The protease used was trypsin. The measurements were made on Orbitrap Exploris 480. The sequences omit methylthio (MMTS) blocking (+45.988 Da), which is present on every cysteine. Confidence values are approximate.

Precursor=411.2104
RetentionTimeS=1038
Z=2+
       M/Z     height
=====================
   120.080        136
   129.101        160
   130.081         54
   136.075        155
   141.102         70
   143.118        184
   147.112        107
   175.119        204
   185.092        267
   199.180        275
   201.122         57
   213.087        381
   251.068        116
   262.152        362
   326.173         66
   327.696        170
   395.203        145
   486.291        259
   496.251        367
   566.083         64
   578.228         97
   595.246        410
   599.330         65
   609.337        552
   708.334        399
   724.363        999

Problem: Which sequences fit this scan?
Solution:
* PDITGYR - confident, 99%

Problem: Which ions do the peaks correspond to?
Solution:
724.363: y6
609.337: y5
213.087: b2
496.251: y4
185.092: a2
175.119: y1
136.075: immonium Y
395.203: y3
326.173: b3

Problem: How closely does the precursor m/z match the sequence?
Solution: With a calculated m/z of 411.2112, the error comes to -2.0 ppm.